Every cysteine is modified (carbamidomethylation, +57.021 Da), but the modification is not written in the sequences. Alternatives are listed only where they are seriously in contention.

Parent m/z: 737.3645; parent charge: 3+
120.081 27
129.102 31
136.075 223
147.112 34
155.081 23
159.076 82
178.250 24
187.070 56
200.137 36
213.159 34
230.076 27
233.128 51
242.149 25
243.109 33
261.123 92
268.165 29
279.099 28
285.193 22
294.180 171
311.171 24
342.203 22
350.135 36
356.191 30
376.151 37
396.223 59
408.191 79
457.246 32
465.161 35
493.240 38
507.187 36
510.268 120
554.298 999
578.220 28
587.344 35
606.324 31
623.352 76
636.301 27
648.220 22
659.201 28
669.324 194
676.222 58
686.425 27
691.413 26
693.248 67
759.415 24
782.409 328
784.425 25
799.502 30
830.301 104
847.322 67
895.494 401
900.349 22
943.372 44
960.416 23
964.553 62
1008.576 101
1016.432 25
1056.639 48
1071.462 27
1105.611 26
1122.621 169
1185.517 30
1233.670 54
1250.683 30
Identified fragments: imm F = 120.081; y1-H2O = 129.102; imm Y = 136.075; y1 = 147.112; PG internal = 155.081; a2 = 159.076; b2 = 187.070; DN internal = 230.076; PY-CO internal = 233.128; LQ internal = 242.149; QN internal = 243.109; PY internal = 261.123; PGL internal = 268.165; YD internal = 279.099; y2 = 294.180; LLD internal = 342.203; b3 = 350.135; LQN internal = 356.191; DPY internal = 376.151; PGLQ internal = 396.223; PYF internal = 408.191; y3 = 457.246; b4 = 465.161; YDNN internal = 507.187; PGLQN internal = 510.268; y4 = 554.298; PGLQNL internal = 623.352; y5 = 669.324; b6-NH3 = 676.222; b6 = 693.248; y13²⁺ = 759.415; y6 = 782.409; b8-NH3 = 830.301; b8 = 847.322; y7 = 895.494; b9-NH3 = 943.372; y8 = 1008.576; y9 = 1122.621; y10 = 1250.683
Peptide candidates:
1. DAYDNNPGLQNLLLDPYFK (confidence 99%)
Modified residues: none; Monoisotopic mass: 2209.0691 Da; Mass error: +1.1 ppm; Explained intensity: 84%; Species: Staphylococcus aureus; Measured neutral mass: 2209.072 Da; Residues the ladder does not order: D1-A2, P7-G8

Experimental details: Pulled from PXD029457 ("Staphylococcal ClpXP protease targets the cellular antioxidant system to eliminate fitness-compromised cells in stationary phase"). Species: Staphylococcus aureus. enzyme=trypsin. The data come from Orbitrap Fusion Lumos.